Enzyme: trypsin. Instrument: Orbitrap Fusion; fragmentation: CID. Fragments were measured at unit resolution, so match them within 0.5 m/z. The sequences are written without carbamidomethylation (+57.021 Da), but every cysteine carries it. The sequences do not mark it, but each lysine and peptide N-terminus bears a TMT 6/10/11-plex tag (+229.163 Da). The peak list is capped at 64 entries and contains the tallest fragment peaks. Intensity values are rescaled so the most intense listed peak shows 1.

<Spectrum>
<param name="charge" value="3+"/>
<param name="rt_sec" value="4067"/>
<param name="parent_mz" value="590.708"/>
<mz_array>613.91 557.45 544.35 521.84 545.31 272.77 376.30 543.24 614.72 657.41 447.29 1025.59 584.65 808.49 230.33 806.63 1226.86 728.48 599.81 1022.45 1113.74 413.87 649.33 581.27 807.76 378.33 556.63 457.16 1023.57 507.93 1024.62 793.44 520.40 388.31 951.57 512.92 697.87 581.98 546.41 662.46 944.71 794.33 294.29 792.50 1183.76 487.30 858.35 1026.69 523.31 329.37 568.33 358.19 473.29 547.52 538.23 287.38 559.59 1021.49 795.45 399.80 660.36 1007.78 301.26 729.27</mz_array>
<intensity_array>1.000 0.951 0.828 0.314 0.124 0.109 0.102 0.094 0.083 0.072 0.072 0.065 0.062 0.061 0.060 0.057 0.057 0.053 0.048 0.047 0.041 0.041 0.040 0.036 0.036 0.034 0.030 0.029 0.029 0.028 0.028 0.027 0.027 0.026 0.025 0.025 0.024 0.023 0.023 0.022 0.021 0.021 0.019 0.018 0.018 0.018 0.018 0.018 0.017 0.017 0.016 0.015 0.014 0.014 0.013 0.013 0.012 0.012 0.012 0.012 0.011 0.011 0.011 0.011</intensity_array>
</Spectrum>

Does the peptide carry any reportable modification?
The answer is no.

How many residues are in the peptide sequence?
It has 11 residues.

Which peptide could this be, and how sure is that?
KPAASEALPAK 0.99

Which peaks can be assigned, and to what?
m/z 376.30: y1
m/z 447.29: y2
m/z 544.35: y3
m/z 272.77: y3++
m/z 657.41: y4
m/z 728.48: y5
m/z 378.33: b3++
m/z 413.87: b4++
m/z 521.84: b6++
m/z 1113.74: b7
m/z 557.45: b7++
m/z 1226.86: b8
m/z 613.91: b8++
m/z 662.46: b9++
m/z 697.87: b10++
m/z 808.49: b4-H2O
m/z 1025.59: b6-NH3
m/z 512.92: b6-H2O++
m/z 545.31: y3 M+1
m/z 1026.69: b6-NH3 M+1

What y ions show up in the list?
y1, y2, y3, y4 and y5.